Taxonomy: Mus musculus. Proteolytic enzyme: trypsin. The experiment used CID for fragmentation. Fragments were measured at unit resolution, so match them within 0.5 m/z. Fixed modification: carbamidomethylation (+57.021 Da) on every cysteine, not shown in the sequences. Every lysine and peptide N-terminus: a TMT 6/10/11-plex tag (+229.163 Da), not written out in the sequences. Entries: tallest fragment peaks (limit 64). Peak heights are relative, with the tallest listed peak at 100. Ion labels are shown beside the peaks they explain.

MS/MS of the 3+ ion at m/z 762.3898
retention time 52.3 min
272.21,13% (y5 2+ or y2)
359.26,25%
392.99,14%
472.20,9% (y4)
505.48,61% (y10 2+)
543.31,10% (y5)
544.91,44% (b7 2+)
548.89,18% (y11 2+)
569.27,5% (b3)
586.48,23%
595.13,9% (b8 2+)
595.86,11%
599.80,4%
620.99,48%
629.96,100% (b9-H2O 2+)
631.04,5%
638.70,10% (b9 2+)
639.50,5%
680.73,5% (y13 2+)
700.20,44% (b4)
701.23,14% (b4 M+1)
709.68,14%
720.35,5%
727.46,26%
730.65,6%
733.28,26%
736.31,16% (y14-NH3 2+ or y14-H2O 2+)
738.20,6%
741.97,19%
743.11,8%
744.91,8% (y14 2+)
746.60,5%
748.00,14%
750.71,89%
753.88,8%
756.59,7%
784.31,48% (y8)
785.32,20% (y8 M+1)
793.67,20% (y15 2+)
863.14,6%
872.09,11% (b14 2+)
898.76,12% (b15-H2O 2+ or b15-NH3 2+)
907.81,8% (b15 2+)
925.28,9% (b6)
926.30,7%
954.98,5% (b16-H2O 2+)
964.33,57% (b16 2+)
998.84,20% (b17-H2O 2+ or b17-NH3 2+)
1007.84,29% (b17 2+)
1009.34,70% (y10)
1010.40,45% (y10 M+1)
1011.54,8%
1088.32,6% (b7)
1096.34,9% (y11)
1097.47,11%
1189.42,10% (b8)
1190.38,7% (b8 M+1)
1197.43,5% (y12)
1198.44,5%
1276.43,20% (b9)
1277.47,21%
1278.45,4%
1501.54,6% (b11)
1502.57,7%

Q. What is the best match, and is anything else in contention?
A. NPQMPQYTSPQPGSALSPR (99%)

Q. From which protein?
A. AT-rich interactive domain-containing protein 1A (Arid1a, A2BH40), residues 757 to 775.

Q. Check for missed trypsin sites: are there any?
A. No missed sites.

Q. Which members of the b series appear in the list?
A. b3, b4, b6, b7, b8, b9, b11, b14, b15, b16 and b17.

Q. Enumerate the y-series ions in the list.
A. y4, y5, y8, y10, y11, y12, y13, y14 and y15.